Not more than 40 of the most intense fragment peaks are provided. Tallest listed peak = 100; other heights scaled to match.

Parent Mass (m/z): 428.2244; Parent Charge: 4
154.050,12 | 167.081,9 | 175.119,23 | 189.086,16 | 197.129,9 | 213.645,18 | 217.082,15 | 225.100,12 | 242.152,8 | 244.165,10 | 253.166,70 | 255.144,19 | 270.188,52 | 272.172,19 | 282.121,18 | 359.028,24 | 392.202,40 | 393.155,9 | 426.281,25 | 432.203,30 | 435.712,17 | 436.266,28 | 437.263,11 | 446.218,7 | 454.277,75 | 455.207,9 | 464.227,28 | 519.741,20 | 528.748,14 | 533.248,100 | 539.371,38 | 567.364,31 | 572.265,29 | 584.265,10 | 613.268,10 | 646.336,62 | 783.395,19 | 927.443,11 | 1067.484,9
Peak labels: [(175.119, "y1"), (272.172, "y2"), (432.203, "y3"), (533.248, "y4"), (646.336, "y5"), (783.395, "y6"), (392.202, "y6++"), (435.712, "y7++"), (927.443, "y8"), (464.227, "y8++"), (528.748, "y9++"), (572.265, "y10++"), (270.188, "b2"), (454.277, "b4"), (567.364, "b5"), (255.144, "y2-NH3"), (519.741, "y9-H2O++"), (253.166, "b2-NH3"), (436.266, "b4-H2O"), (426.281, "a4"), (189.086, "int SE-CO"), (217.082, "int SE"), (225.100, "int SH"), (282.121, "int GSH")]
Leading candidate: LRPSLSEGSHITC[Carbamidomethyl]PR (0.99)
Molecular formula: C71H120N24O23S; Theoretical neutral mass: 1708.8679 Da; Explained intensity: 80%; Bond coverage: 12 of 14; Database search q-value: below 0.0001; Protein match: Ribonuclease E (rne, Q1LKK9); Species: Cupriavidus metallidurans; Precursor neutral mass: 1708.868 Da; Residues whose order the peaks leave open: L1-R2, P3-S4

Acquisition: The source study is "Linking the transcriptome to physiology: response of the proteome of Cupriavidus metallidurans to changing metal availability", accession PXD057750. The sample comes from Cupriavidus metallidurans CH34. Conditions of this sample: medium: Tris-buffered mineral salt medium with sodium gluconate. Enzyme used for proteolysis: trypsin. The instrument was Orbitrap Exploris 480, and the fragmentation method was HCD.